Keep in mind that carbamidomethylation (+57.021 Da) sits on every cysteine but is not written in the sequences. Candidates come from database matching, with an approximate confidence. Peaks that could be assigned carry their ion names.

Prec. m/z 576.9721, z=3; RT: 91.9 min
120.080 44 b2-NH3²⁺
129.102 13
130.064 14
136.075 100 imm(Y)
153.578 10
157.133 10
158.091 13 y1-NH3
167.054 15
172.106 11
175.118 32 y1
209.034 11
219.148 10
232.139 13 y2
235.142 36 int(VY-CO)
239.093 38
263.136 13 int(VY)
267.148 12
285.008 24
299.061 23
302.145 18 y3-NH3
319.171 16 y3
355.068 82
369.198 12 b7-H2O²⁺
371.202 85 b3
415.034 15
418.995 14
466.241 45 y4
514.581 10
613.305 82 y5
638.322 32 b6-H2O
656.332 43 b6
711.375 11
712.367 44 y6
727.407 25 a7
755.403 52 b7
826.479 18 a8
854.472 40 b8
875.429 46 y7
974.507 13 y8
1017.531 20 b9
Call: RVDPSTVVYVFFSGR 0.99
Modified residues: none; Precursor error: -2.9 ppm; Bond coverage: 10 of 14; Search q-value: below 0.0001; Organism: Nitrospira moscoviensis; Neutral mass: 1727.894 Da; Order not shown by the fragments: R1-D3, P4-T6

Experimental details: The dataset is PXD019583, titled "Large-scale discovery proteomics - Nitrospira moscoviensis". Taxon: Nitrospira moscoviensis. Sample details: run type: fraction series; strain: M-1; genome: NZ_CP011801.1; material: cells; medium: NOB mineral salts medium with nitrite; setting: membrane bioreactor, steady state; extract: soluble protein fraction, high pH reversed-phase fractionated; fraction: high pH fraction 8. Cleaved with trypsin. Acquisition was done on Q Exactive.